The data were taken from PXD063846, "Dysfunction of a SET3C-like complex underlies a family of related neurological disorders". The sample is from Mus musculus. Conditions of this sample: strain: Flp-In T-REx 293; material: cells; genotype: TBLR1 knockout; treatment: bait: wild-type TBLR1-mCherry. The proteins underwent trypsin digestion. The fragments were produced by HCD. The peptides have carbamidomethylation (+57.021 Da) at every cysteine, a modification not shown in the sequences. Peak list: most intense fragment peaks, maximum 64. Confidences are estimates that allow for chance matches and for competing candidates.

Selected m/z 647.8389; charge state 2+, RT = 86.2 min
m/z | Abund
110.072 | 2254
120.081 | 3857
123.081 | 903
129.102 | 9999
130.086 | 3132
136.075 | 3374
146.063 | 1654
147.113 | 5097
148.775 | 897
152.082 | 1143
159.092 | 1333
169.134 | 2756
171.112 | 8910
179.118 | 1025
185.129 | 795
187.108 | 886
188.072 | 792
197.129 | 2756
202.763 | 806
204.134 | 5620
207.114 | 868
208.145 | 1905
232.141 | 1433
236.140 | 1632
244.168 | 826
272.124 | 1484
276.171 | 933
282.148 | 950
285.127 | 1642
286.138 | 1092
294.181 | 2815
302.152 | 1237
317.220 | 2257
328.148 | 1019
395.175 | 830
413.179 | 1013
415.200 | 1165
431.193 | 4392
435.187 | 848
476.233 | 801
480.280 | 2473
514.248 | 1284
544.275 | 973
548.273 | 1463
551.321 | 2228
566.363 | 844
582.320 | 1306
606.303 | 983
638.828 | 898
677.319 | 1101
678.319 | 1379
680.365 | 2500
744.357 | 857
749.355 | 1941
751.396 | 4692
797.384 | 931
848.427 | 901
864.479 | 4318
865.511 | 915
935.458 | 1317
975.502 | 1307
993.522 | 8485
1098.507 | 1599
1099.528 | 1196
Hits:
  [Acetyl]-MKEIAEAYLGK | good
Monoisotopic mass: 1293.6639 Da | Precursor mass error: -0.5 ppm | Backbone bonds with an ion: 9 of 10 | From protein: Heat shock cognate 71 kDa protein (Hspa8, P63017) | Location: 127-137 | Precursor neutral mass: 1293.663 Da
Matched peaks:
129.102,y1-H2O
171.112,internal LG
993.522,y9
204.134,y2
147.113,y1
751.396,y7
431.193,b3
864.479,y8
136.075,immonium Y
130.086,y1-NH3
680.365,y6
480.280,y4
317.220,y3
551.321,y5
146.063,a1
285.127,b2-NH3
272.124,internal AEA
302.152,b2
544.275,b4
797.384,b7-H2O
638.828,prec-H2O++
187.108,y2-NH3
744.357,b6
435.187,internal AEAY
185.129,internal IA